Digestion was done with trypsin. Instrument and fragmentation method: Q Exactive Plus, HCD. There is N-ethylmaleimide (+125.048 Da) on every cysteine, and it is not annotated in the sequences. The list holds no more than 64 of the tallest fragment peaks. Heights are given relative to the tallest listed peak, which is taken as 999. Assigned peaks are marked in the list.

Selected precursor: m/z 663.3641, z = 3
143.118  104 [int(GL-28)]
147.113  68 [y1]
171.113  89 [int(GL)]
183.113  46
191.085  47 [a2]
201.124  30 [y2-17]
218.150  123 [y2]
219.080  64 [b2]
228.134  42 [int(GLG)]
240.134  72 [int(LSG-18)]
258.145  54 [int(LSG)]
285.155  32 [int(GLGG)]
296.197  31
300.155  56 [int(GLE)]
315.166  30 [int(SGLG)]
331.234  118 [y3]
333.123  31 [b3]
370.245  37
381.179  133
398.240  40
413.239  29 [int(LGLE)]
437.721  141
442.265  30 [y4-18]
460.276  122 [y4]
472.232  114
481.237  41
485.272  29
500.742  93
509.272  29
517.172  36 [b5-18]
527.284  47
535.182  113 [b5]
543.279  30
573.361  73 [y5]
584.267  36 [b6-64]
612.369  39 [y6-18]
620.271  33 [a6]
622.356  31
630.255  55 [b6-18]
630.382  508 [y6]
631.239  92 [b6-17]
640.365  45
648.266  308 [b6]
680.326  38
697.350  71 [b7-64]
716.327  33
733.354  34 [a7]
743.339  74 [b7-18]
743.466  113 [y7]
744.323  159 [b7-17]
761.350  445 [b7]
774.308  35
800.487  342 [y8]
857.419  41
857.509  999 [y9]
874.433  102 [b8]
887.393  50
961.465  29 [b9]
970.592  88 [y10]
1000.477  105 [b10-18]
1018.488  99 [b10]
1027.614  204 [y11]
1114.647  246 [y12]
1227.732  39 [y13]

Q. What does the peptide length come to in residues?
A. It contains 20 residues.

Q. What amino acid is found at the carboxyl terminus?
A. K, that is, lysine.

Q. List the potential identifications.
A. M(+15.99)ANSDILLSGLGGLGLEIAK
How sure: 99%

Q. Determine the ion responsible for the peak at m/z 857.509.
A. The annotation at m/z 857.509 is y9, which stands for the last 9 residues (GGLGLEIAK), charge 1+.

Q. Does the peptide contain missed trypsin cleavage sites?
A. The peptide contains none.

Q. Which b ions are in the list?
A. b2, b3, b5, b6, b7, b8, b9 and b10.